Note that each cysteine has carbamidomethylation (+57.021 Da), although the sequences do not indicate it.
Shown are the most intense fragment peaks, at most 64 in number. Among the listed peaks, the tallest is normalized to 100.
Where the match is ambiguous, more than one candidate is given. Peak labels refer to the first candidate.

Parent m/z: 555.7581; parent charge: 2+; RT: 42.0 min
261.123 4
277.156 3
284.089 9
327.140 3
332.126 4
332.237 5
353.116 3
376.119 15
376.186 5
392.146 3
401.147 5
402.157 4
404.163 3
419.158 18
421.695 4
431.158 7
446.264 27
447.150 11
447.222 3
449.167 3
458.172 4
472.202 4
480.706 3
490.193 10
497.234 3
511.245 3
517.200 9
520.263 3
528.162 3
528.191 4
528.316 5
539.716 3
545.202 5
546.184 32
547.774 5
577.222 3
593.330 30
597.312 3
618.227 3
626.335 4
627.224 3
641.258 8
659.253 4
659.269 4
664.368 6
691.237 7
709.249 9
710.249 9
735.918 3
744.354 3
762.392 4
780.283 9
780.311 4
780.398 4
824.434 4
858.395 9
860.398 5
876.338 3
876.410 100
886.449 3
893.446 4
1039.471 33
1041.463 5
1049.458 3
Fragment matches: none
Proposed sequence: unknown

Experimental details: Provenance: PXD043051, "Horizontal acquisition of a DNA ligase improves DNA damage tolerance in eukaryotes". Source organism: Adineta vaga. Enzyme used for proteolysis: trypsin. Data were collected on timsTOF Pro.